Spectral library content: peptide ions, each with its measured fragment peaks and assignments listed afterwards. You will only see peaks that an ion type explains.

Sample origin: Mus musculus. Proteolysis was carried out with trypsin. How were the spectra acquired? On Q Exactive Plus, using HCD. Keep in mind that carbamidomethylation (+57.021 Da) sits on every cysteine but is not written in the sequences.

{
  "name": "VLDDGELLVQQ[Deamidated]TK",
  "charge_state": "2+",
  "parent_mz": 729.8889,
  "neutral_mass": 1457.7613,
  "masses": [101.071, 102.055, 129.102, 130.086, 147.112, 185.164, 199.180, 201.123, 213.159, 227.175, 228.133, 229.117, 248.160, 300.153, 302.098, 328.187, 344.143, 359.192, 377.201, 417.123, 443.213, 487.250, 488.234, 505.260, 604.329, 717.413, 742.359, 830.498, 959.540, 1016.557, 1131.589, 1228.595, 1246.613, 1359.698],
  "heights": [790, 607, 1727, 936, 1729, 10000, 1066, 1351, 3230, 1245, 634, 886, 1495, 751, 838, 903, 792, 1141, 894, 1094, 683, 1364, 1720, 3083, 3718, 2878, 732, 2661, 882, 2261, 1772, 765, 5127, 629],
  "annotation": ["imm(Q)", "imm(E)", "y1-H2O", "y1-NH3", "y1", "a2", "LL-CO internal", "LD-CO internal", "b2", "LL internal", "VQ internal", "LD internal", "y2", "GEL internal", "DGE internal", "b3", "LDD internal", "y3-H2O", "y3", "DDGE internal", "b4", "y4-H2O", "y4-NH3", "y4", "y5", "y6", "b7", "y7", "y8", "y9", "y10", "y11-H2O", "y11", "y12"]
}
Est. probability: 98%